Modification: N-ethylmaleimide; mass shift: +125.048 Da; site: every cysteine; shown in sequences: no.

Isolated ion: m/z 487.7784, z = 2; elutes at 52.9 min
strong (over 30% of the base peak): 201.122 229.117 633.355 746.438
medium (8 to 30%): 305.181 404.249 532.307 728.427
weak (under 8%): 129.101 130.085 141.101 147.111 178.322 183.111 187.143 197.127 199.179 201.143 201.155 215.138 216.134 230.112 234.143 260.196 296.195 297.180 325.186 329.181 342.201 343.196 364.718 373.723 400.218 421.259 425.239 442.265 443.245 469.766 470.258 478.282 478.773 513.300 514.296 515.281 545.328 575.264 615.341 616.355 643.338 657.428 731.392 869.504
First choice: DLLTQVASK (almost certain, 99%)
Modifications: none; Share of listed intensity explained: 92%; Bond coverage: 7 of 8; Precursor neutral mass: 973.542 Da; Stretches of unproven order: D1-L2
Interpreted peaks: y1 (147.111), y2 (234.143), y3 (305.181), y4 (404.249), y5 (532.307), y6 (633.355), y7 (746.438), y7²⁺ (373.723), b2 (229.117), b3 (342.201), b4 (443.245), y1-H2O (129.101), y1-NH3 (130.085), y2-H2O (216.134), y5-H2O (514.296), y5-NH3 (515.281), y6-H2O (615.341), y7-H2O (728.427), y7-H2O²⁺ (364.718), y8-H2O²⁺ (421.259), b4-H2O (425.239), a2 (201.122), precursor-H2O²⁺ (478.773), int. LT-CO (187.143), int. LT-H2O (197.127), int. LT (215.138), int. TQ (230.112), int. LTQ-H2O (325.186), int. TQV (329.181), int. LTQ (343.196), int. TQVA (400.218), int. LTQV (442.265)

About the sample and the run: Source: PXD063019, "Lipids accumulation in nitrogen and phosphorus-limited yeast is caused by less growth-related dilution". Species in the dataset: Yarrowia lipolytica and Rhodotorula toruloides. Recorded for this sample: strain: IFO0880; material: cells; method: label-free data-dependent acquisition, Orbitrap Fusion Lumos. Protein digestion was performed with trypsin. The data were collected using HCD fragmentation.